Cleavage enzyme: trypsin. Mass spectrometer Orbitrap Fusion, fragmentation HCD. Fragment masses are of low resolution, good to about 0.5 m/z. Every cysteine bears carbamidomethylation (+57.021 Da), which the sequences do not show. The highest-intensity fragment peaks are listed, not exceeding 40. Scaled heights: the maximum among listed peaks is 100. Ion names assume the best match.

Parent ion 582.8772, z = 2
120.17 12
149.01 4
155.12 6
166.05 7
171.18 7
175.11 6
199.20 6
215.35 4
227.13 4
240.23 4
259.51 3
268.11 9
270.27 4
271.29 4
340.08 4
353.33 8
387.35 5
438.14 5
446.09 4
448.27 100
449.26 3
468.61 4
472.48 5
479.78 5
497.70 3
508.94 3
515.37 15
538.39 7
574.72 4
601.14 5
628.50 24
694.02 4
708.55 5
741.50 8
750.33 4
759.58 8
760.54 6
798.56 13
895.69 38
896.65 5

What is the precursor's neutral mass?
The calculation (m/z − 1.00728) × 2 returns 1163.740 Da.

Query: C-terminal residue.
Arginine (R).

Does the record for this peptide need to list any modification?
No reportable modification.

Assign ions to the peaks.
y8 2+ = 448.27, y8 = 895.69, y5 = 628.50, y4 = 515.37, y7 = 798.56, y6 = 741.50, b2 = 171.18, y1 = 175.11, y8 13C = 896.65, y3 = 387.35

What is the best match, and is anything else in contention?
#1 LGVPGILQVLR	high, 99%

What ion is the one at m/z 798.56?
The peak at m/z 798.56 is assigned to y7, which represents the last 7 residues (GILQVLR), charge 1+.